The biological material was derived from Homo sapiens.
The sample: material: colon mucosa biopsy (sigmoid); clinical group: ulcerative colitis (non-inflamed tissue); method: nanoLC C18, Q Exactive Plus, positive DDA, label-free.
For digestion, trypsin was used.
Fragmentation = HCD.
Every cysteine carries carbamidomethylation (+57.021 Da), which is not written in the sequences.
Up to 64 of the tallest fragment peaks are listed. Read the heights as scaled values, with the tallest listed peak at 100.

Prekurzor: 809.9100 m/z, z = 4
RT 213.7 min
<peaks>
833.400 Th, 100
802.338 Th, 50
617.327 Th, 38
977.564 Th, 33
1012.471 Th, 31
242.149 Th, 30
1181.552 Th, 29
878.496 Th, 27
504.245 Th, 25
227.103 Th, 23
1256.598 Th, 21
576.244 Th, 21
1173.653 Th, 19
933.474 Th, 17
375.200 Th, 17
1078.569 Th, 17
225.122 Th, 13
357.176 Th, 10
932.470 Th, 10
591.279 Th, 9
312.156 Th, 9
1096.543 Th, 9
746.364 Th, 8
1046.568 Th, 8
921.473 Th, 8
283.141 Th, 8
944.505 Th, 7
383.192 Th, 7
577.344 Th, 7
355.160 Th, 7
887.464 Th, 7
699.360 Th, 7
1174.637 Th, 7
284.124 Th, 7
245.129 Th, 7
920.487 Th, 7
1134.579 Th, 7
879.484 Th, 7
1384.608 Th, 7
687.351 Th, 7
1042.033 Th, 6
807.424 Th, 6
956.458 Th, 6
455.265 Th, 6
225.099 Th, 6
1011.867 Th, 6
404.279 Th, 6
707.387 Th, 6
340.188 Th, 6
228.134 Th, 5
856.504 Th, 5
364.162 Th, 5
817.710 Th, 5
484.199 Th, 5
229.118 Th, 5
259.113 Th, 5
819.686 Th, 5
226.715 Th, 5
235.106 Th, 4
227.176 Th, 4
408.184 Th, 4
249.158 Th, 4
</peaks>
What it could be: {"LQDFYDSTAGKFNHPEIVQLVSELEAER as its M+1 isotope": "80%"}
Peaks accounted for: {"833.400": "y7", "617.327": "y5", "242.149": "b2", "504.245": "b4", "933.474": "y8 M+1", "375.200": "y3", "225.122": "b2-NH3", "357.176": "b3", "932.470": "y8", "746.364": "y6", "340.188": "internal-PEI", "364.162": "internal-HPE"}